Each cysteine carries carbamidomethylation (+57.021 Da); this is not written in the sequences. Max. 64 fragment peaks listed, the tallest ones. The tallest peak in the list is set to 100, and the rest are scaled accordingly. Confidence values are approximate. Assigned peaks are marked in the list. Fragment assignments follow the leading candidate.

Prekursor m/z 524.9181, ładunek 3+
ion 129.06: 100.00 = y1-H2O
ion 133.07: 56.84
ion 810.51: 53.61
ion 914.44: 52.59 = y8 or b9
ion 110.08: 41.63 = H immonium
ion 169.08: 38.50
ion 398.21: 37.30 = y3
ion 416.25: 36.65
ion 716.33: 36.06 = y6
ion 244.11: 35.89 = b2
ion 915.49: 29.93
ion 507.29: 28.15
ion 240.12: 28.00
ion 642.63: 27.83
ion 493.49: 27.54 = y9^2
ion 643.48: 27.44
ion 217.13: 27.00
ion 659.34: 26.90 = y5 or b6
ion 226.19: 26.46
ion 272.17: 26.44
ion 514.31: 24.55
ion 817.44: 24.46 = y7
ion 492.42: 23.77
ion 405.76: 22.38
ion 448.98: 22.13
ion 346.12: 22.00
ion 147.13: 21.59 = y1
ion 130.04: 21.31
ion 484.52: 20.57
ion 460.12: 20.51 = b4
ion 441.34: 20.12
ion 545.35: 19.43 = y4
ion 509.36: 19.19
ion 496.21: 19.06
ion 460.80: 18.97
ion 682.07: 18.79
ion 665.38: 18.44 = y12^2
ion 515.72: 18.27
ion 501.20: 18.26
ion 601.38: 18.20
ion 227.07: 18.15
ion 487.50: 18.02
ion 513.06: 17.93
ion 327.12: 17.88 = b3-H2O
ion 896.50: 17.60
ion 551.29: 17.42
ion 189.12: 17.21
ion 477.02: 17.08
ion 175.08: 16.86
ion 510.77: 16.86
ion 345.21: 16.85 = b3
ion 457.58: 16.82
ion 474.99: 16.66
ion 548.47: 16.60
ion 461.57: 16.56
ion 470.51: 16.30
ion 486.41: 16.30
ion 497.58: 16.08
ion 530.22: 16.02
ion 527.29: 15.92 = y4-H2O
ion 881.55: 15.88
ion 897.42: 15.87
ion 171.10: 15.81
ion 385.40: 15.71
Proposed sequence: DQTDKAPTGNFNHK, probability 99%
Monoisotopic mass: 1571.7328 Da
Intensity explained: 32%
Precursor neutral mass: 1571.732 Da
Order not fixed by the main ion series: D1-Q2, A6-P7, G9-N10, N12-H13

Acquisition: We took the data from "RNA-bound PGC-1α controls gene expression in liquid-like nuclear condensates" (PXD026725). The sample was sourced from Mus musculus. The study asks how the C-terminal domain of the transcriptional coactivator PGC-1α binds RNA and assembles protein complexes in muscle cells. Recombinant His-tagged PGC-1α CTD was used to pull down interacting proteins from C2C12 myotube nuclear extracts, with or without RNase treatment, against no-bait controls; TMT proteomics was also performed. Enzyme: trypsin. MS2 resolution: low (0.5 m/z tolerance).